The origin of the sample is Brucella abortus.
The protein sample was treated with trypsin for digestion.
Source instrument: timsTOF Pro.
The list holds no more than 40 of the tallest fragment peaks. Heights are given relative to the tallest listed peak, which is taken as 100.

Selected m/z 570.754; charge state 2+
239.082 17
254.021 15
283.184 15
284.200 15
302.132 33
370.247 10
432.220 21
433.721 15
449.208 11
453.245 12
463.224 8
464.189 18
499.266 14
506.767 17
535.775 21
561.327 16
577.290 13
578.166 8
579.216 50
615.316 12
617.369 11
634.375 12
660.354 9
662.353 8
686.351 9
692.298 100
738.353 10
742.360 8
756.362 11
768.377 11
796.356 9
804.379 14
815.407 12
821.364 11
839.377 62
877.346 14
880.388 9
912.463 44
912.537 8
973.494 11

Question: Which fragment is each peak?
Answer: 464.189 is y3 +EC[Carbamidomethyl]R, 579.216 is y4 +D, 692.298 is y5 +L, 839.377 is y6 +F, 302.132 is b3 +SDV, 821.364 is y6-H2O

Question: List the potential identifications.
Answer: SDVFLDEC[Carbamidomethyl]R
Est. probability: 0.99

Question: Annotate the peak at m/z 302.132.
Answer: That peak, m/z 302.132, is b3: the first 3 residues (SDV), charge 1+.